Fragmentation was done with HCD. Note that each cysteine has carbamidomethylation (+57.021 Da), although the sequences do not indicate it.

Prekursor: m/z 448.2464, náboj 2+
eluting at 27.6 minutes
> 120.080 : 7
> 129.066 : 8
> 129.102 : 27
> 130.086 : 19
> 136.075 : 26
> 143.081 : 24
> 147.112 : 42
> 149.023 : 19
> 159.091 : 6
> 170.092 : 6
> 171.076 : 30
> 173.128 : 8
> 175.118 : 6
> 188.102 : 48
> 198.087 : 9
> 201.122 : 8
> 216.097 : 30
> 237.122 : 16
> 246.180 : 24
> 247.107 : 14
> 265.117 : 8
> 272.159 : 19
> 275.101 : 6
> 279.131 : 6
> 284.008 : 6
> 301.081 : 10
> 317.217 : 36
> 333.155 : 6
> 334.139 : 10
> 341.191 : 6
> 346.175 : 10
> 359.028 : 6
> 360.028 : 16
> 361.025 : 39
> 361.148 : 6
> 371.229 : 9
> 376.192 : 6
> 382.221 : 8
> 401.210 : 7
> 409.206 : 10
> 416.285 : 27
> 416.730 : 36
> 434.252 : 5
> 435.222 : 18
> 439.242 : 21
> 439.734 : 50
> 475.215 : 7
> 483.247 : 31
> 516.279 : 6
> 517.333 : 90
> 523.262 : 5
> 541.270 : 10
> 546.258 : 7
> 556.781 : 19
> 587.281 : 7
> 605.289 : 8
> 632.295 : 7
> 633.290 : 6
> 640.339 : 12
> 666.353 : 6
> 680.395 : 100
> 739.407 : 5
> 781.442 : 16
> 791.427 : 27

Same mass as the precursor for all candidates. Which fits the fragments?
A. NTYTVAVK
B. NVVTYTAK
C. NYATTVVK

The answer is A.

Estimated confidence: confident
Ions assigned: y6+ (680.395), y5+ (517.333), precursor-NH3++ (439.734), a2+ (188.102), y1+ (147.112), y3+ (317.217), b2+ (216.097), y4+ (416.285), y1-H2O+ (129.102), imm. Y (136.075), y2+ (246.180), precursor-H2O++ (439.242), internal-TVA (272.159), y1-NH3+ (130.086), internal-YTVA (435.222), internal-TY-CO (237.122), y7+ (781.442), internal-TY-H2O (247.107), internal-TVAV (371.229), b2-H2O+ (198.087), internal-TY (265.117), internal-TV (201.122), internal-TV-CO (173.128), y7-H2O++ (382.221), b6-H2O+ (632.295), b3-H2O+ (361.148), b6-NH3+ (633.290)